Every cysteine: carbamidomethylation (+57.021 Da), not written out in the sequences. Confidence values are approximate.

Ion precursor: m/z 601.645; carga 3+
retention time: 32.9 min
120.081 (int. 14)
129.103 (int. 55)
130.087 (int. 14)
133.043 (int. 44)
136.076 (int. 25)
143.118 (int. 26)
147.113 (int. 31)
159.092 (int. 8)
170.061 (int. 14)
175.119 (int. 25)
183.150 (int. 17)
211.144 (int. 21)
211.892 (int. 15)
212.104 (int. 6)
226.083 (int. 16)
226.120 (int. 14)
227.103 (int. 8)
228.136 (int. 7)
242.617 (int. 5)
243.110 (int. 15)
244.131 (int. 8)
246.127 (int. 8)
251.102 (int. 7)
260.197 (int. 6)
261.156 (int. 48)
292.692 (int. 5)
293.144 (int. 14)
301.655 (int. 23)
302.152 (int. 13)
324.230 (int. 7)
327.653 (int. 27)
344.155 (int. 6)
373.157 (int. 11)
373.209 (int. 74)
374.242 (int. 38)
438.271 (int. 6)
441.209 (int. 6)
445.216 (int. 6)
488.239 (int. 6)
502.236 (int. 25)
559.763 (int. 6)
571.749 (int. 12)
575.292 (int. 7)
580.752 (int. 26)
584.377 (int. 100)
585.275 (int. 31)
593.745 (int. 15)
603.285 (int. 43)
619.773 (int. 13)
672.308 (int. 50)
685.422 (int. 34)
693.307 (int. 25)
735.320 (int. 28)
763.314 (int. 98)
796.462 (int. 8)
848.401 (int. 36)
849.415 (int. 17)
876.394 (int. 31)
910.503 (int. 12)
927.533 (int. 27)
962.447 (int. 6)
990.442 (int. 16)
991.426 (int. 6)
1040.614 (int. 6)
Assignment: RSNSGTCINQTPIINK [almost certain]
Molecular formula: C73H127N25O26S
Monoisotopic mass: 1801.9105 Da
Explained intensity: 64%
Bonds covered: 11 of 15
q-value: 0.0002
Protein match: DNA-directed RNA polymerase subunit beta (rpoB, Q18CF1)
Position in protein: 730-745
Precursor neutral mass: 1801.913 Da
Order not fixed by the main ion series: R1-S4, P12-I13
Peak labels: 584.377 = y5, 763.314 = b7, 129.103 = y1-18, 261.156 = y2, 133.043 = imm. C(cam), 603.285 = b6, 374.242 = y3, 848.401 = a8, 685.422 = y6, 585.275 = b6-18, 147.113 = y1, 876.394 = b8, 735.320 = a7, 927.533 = y8, 502.236 = b5, 211.144 = int PI, 183.150 = int PI-28, 990.442 = b9, 243.110 = b5-17^2+, 293.144 = b6-18^2+, 130.087 = y1-17, 910.503 = y8-17, 373.157 = b7-18^2+, 796.462 = y7-17, 244.131 = y2-17, 228.136 = int IN, 575.292 = a6, 324.230 = int PII, 559.763 = b10^2+, 445.216 = b4, 438.271 = int PIIN, 441.209 = int NQTP, 1040.614 = y9, 962.447 = a9, 344.155 = int NQT, 292.692 = y5^2+, 242.617 = b5-18^2+

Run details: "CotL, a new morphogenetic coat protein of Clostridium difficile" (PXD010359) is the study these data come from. Taxonomy: Clostridioides difficile 630. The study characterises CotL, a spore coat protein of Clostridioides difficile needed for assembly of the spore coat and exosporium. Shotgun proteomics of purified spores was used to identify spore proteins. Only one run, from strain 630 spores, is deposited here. Conditions of this sample: strain: 630; material: spores; extract: total spore proteins, urea 8 M. The protein sample was treated with trypsin for digestion. The peptide ions were fragmented by HCD; the mass spectrometer was Q Exactive HF.